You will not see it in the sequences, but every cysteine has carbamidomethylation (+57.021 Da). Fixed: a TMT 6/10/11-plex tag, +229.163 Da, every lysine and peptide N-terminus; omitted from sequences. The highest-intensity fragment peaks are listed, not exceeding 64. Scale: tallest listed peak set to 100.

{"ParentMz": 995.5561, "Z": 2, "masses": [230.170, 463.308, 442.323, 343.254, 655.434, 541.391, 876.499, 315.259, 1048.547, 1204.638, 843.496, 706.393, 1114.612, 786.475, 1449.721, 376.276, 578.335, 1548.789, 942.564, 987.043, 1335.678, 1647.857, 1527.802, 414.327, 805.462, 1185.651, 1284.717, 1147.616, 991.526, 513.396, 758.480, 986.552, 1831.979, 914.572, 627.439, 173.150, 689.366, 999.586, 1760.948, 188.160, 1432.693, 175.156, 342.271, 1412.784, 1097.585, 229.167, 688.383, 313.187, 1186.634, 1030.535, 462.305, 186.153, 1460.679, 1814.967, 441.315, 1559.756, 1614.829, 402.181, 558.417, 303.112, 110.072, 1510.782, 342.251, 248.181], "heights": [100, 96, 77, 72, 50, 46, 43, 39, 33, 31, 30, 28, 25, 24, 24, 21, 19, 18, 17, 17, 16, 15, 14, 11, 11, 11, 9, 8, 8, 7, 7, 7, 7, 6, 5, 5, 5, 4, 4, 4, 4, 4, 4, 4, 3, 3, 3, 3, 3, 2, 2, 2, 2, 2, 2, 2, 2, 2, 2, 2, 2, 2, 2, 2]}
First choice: IVVNMGVGDAVQN[+0.9840]SK
Match confidence: 0.99
Could also be: nothing close
Chemical formula: C80[13C]8H150N20[15N]2O27S; Precursor mass error: +0.3 ppm; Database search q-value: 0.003; Measured neutral mass: 1989.098 Da; Residues the ladder does not order: none
Assignments:
intact tag 230.170
int. NMG 303.112
int. VVN 313.187
a1 315.259
b1 343.254
y1 376.276
int. VNMG 402.181
a2 414.327
b2 442.323
y2 463.308
a3 513.396
b3 541.391
y3 578.335
a4 627.439
b4 655.434
y4-H2O 688.383
y4-NH3 689.366
y4 706.393
a5 758.480
b5 786.475
y5 805.462
b6 843.496
y6 876.499
a7 914.572
b7 942.564
precursor-H2O++ 986.552
precursor-NH3++ 987.043
y7 991.526
b8 999.586
y8-H2O 1030.535
y8 1048.547
b9-NH3 1097.585
b9 1114.612
y9 1147.616
b10 1185.651
y10-H2O 1186.634
y10 1204.638
b11 1284.717
y11 1335.678
b12 1412.784
y12-NH3 1432.693
y12 1449.721
b13-NH3 1510.782
b13 1527.802
y13 1548.789
b14 1614.829
y14 1647.857

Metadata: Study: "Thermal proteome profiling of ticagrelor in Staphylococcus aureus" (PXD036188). Origin (species): Staphylococcus aureus. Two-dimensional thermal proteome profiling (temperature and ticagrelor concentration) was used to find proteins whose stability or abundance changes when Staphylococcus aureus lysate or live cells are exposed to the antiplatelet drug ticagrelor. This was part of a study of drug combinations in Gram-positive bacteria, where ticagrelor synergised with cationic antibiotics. The protein sample was treated with trypsin for digestion. MS/MS acquired on Q Exactive.